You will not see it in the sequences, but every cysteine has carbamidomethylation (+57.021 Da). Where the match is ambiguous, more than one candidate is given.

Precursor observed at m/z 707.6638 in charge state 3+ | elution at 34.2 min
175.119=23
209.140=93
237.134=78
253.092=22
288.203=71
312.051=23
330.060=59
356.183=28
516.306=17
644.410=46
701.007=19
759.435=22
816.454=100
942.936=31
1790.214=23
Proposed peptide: HVHDENNECGIGDKVEIR 90%
Modified residues: only the fixed ones
Chemical formula: C86H137N29O32S
Monoisotopic mass: 2119.9705 Da
Matched intensity: 78%
Bond coverage: 6 of 17
From protein: Small ribosomal subunit protein uS17 (rpsQ, A6TEW3)
Protein positions: 45-62
Precursor neutral mass: 2119.970 Da
Peaks accounted for: 175.12 (y(1)) | 209.14 (a(2)) | 237.13 (b(2)) | 253.09 (HD internal) | 288.20 (y(2)) | 356.18 (b(3)-H2O) | 644.41 (y(5)) | 759.44 (y(6)) | 816.45 (y(7)) | 942.94 (y(16)²⁺)

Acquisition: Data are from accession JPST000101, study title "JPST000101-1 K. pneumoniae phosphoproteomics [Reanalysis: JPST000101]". Organism(s): Klebsiella pneumoniae. Experimental condition: extract: phosphopeptide enrichment. Protein cleavage by trypsin. Measurements were performed with TripleTOF 5600 as the instrument.